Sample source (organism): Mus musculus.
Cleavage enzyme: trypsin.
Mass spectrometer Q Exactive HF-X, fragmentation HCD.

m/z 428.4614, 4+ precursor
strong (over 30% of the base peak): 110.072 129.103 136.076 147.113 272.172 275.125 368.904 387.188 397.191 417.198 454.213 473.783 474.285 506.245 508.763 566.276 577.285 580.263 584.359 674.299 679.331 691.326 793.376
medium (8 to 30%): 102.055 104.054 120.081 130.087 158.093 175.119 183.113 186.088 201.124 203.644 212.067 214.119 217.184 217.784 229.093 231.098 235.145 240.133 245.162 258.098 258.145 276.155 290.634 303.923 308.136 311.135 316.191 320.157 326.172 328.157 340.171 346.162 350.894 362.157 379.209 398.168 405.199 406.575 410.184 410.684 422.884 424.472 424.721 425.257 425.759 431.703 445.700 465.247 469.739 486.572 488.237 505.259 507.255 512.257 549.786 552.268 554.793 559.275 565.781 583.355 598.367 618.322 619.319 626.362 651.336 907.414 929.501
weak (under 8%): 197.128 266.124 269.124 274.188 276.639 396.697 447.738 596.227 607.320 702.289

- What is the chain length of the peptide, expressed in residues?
  Residue count: 15.

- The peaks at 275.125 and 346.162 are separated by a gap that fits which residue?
  Taking the difference yields 71.037, in agreement with alanine (A), residue mass 71.037.

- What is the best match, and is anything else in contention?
  1. HHAAYVNNLNATEEK (99%)

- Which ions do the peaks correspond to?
  immonium E (102.055) | immonium H (110.072) | y1-H2O (129.103) | y1-NH3 (130.087) | immonium Y (136.076) | y1 (147.113) | int NA-CO (158.093) | int NA (186.088) | int VN (214.119) | int NN (229.093) | int TE (231.098) | y2-H2O (258.145) | b2 (275.125) | y2 (276.155) | b5++ (290.634) | b6++ (340.171) | b3 (346.162) | y3-H2O (387.188) | b7++ (397.191) | y3 (405.199) | b4 (417.198) | b8-NH3++ (445.700) | b8++ (454.213) | y4-H2O (488.237) | y4 (506.245) | a5 (552.268) | y5-H2O (559.275) | y5 (577.285) | b5 (580.263) | a6 (651.336) | y6-NH3 (674.299) | b6 (679.331) | y6 (691.326) | b7 (793.376) | b8 (907.414)